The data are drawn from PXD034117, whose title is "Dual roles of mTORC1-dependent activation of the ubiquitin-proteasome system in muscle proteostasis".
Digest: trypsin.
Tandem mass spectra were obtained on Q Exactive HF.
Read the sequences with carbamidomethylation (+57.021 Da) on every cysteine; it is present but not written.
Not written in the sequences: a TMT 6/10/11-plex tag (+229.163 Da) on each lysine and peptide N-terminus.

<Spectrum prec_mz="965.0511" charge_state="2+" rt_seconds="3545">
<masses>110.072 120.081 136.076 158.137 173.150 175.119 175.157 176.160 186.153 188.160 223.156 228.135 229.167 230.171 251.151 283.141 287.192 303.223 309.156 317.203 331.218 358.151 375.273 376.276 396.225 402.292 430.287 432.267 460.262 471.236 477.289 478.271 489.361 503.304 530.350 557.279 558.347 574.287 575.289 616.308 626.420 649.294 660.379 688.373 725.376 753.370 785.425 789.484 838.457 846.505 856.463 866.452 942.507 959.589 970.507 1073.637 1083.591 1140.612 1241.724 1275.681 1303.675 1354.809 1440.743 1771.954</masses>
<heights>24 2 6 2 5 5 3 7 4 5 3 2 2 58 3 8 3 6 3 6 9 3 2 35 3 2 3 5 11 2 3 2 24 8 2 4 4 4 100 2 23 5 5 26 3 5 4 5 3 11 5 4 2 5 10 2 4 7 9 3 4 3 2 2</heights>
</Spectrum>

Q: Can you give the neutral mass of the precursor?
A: 1928.088 Da, calculated as (m/z − 1.00728) × 2.

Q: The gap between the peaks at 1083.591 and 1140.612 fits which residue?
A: For a gap of 57.021, the match is glycine (G), with residue mass 57.021.

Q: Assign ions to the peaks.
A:
376.276  y1 +K
489.361  y2 +L
626.420  y3 +H
789.484  y4 +Y
846.505  y5 +G
959.589  y6 +L
1073.637  y7 +N
1241.724  y9 +PA
1354.809  y10 +L
331.218  b1 +T
460.262  b2 +E
575.289  b3 +D
688.373  b4 +L
785.425  b5 +P
856.463  b6 +A
970.507  b7 +N
1083.591  b8 +L
1140.612  b9 +G
1303.675  b10 +Y
1440.743  b11 +H
557.279  b3-H2O
838.457  b6-H2O
303.223  a1
432.267  a2
660.379  a4
942.507  a7
1275.681  a10
223.156  internal-HL-CO
228.135  internal-NL
251.151  internal-HL
283.141  internal-PAN
358.151  internal-GYH
396.225  internal-LPAN
471.236  internal-LGYH
616.308  internal-PANLGY
110.072  immonium H
136.076  immonium Y
230.171  whole tag

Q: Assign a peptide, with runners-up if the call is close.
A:
#1 TEDLPANLGYHLK (confidence 0.99)

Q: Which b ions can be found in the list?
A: b1, b2, b3, b4, b5, b6, b7, b8, b9, b10 and b11.

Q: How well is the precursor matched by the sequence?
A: m/z calculated: 965.0459. Resulting error: +5.4 ppm.